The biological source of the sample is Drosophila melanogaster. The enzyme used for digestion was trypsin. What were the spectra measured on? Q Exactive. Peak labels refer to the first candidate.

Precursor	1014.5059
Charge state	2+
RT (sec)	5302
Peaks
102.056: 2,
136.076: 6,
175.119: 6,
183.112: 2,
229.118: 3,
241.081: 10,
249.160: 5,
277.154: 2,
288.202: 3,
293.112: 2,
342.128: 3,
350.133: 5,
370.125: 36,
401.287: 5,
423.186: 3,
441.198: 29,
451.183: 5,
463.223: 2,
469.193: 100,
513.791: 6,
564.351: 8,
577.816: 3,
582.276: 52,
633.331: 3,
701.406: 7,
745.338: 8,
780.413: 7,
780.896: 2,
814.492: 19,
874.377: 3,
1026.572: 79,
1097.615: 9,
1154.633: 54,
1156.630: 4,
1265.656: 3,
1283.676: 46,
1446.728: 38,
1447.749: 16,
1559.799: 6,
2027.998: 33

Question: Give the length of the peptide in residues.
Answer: The peptide has 17 residues.

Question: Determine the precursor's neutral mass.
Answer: The calculation (m/z − 1.00728) × 2 returns 2026.997 Da.

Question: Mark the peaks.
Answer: 175.12 = y1, 288.20 = y2, 401.29 = y3, 564.35 = y4, 701.41 = y5, 814.49 = y6, 1026.57 = y8, 513.79 = y8^2, 1097.62 = y9, 1154.63 = y10, 577.82 = y10^2, 1283.68 = y11, 1446.73 = y12, 1559.80 = y13, 780.41 = y13^2, 241.08 = b2, 370.13 = b3, 469.19 = b4, 582.28 = b5, 745.34 = b6, 874.38 = b7, 1265.66 = y11-18, 633.33 = y11-18^2, 451.18 = b4-18, 342.13 = a3, 441.20 = a4, 2028.00 = p, 229.12 = int. EV, 249.16 = int. LY-28, 277.15 = int. LY, 293.11 = int. YE, 350.13 = int. YEG, 102.06 = imm(E), 136.08 = imm(Y)

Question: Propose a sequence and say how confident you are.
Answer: [Gln->pyro-Glu]-QEEVLYEGAPDLHYLLR, 0.99

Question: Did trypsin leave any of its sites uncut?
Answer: There are none.